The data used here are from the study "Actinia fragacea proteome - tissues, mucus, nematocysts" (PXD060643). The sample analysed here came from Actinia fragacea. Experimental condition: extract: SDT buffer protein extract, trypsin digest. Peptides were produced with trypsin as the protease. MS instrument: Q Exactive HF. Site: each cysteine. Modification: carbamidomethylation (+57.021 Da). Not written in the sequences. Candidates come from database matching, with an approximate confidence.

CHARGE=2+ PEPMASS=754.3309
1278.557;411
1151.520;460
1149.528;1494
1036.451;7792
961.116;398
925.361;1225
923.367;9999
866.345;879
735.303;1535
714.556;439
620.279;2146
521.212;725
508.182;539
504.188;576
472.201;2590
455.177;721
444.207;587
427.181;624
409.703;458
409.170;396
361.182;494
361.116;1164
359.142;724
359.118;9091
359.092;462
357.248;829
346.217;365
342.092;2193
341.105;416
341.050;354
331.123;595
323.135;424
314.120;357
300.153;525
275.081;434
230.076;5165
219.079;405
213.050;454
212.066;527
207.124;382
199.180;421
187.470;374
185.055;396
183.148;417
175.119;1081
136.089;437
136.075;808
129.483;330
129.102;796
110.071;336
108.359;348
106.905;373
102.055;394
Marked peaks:
ion	m/z
y1	175.12
y3	361.18
y4	521.21
y5	620.28
y6	735.30
y7	866.35
y8	923.37
y9	1036.45
y10	1149.53
b2	230.08
b3	359.12
b4	472.20
y4-NH3	504.19
b2-H2O	212.07
b2-NH3	213.05
b3-H2O	341.11
b3-NH3	342.09
b4-NH3	455.18
a3	331.12
a4	444.21
immonium E	102.06
Peptide candidates: {"DNEIIGMDVCGER": "99%"}
PTMs: only the fixed ones; Monoisotopic mass: 1506.6443 Da; Mass error: +2.0 ppm; Share of listed intensity explained: 75%; Bonds covered: 10 of 12; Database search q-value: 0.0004; Order taken from the database: D1-N2, G11-E12